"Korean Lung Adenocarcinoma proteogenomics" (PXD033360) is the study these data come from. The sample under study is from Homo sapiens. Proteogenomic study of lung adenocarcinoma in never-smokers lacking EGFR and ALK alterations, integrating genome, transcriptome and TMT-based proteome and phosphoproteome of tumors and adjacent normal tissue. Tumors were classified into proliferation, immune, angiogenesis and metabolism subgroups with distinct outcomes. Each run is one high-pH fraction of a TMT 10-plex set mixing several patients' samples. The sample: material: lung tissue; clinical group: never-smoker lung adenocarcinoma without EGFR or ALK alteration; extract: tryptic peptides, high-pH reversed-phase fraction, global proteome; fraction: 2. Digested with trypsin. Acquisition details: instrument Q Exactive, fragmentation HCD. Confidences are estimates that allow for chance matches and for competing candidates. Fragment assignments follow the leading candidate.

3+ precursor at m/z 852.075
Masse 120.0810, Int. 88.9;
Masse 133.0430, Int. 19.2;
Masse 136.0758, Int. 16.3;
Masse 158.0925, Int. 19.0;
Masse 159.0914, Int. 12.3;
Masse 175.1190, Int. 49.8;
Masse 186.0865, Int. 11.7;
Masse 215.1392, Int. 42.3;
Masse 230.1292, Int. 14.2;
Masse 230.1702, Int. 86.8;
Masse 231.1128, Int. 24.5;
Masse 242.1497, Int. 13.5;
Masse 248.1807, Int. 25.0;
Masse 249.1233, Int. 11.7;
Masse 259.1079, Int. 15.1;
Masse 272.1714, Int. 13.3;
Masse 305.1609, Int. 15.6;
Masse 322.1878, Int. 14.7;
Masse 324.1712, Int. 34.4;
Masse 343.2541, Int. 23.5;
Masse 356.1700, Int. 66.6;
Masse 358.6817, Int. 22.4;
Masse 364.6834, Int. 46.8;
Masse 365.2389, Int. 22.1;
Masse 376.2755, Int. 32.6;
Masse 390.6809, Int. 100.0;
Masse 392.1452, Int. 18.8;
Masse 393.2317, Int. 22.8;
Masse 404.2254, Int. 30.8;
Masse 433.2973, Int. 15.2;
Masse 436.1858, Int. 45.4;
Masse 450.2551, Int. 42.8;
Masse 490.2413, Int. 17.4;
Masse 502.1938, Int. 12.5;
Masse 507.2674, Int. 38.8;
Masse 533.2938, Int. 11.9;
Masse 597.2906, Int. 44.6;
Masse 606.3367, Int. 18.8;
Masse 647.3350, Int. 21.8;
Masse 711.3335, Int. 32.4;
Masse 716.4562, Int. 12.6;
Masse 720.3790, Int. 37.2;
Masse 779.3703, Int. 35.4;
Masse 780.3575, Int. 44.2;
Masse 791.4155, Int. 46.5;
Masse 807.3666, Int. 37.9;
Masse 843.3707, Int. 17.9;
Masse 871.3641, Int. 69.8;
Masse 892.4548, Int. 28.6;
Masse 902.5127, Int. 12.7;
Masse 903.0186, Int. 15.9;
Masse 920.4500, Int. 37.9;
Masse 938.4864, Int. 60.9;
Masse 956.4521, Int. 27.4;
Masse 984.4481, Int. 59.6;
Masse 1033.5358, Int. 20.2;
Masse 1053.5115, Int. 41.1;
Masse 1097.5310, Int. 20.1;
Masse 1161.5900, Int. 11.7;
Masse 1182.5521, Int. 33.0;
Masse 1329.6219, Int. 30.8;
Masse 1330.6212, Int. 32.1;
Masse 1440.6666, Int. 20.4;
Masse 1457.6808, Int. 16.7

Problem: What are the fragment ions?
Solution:
y1	175.12
y2	322.19
y4	507.27
y5	606.34
y6	720.38
y7	791.42
y8	938.49
y9	1053.51
y10	1182.55
y11	1329.62
y12	1457.68
b1	393.23
b2	450.26
b3	597.29
b4	711.33
b5	871.36
b6	984.45
b7	1097.53
y1-17	158.09
y2-17	305.16
y4-17	490.24
y12-17	1440.67
b3-64	533.29
b4-64	647.34
b5-64	807.37
b6-64	920.45
b7-64	1033.54
b8-64	1161.59
a1	365.24
a5	843.37
a6	956.45
internal AN	186.09
internal IQ	242.15
internal FED	392.15
imm. F	120.08
imm. C(cam)	133.04
imm. Y	136.08
intact tag	230.17
y11+i	1330.62

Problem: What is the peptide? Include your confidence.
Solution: [TMT6plex]-YGM[Oxidation]NC[Carbamidomethyl]LIQFEDFANVNAFR
Confidence in the match: confident, 99%

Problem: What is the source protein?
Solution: NADP-dependent malic enzyme (ME1, P48163), residues 236 to 254.

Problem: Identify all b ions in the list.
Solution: b1, b2, b3, b4, b5, b6 and b7.

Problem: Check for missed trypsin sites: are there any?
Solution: Zero missed sites.